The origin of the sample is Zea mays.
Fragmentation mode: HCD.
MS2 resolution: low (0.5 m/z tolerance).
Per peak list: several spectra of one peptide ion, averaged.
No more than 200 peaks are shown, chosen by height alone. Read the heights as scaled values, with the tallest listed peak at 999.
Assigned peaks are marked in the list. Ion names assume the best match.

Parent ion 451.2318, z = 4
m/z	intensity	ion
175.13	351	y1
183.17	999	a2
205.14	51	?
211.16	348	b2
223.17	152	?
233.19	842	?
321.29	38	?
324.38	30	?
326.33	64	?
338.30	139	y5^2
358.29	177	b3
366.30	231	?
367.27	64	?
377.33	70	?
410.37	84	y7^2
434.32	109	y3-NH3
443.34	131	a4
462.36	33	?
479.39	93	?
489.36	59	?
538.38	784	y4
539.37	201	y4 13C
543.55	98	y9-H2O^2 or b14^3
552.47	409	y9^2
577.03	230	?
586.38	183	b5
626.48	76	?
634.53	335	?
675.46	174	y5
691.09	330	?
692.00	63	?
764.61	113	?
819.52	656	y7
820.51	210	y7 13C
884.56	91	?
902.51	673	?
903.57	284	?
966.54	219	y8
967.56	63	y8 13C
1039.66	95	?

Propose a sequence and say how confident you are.
PLFLDLHM(+15.99)GSHSYLR
Confidence: firm
Next best: nothing close

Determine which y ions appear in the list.
y1, y4, y5, y7, y8 and y9.

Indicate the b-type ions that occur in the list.
b2, b3 and b5.

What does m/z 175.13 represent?
m/z 175.13 represents y1, namely the last residue (R), charge 1+.